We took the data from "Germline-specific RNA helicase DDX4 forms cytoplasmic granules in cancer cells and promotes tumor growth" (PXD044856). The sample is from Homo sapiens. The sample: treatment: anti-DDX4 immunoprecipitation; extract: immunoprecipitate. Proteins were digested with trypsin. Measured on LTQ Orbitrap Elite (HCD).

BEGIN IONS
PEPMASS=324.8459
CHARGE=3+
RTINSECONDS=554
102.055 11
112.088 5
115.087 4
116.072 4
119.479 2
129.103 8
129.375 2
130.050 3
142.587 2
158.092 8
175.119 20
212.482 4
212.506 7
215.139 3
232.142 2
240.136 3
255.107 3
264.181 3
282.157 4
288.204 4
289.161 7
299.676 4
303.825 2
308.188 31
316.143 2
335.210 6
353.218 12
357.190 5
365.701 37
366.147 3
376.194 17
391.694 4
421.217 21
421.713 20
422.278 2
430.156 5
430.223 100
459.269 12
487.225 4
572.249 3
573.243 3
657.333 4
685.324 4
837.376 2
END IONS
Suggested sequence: IEDRGNLR
Estimated confidence: 99%
Calculated mass: 971.5148 Da | Cleavages seen: 6 of 7 | Measured neutral mass: 971.516 Da | Order not shown by the fragments: G5-N6
Interpreted peaks:
m/z 102.055: E immonium
m/z 112.088: R-NH3 immonium
m/z 158.092: y1-NH3+
m/z 175.119: y1+
m/z 215.139: a2+
m/z 288.204: y2+
m/z 299.676: y5-NH3++
m/z 308.188: y5++
m/z 357.190: y6-NH3++
m/z 365.701: y6++
m/z 421.217: y7-H2O++
m/z 421.713: y7-NH3++
m/z 430.223: y7++
m/z 459.269: y4+
m/z 657.333: a6+
m/z 685.324: b6+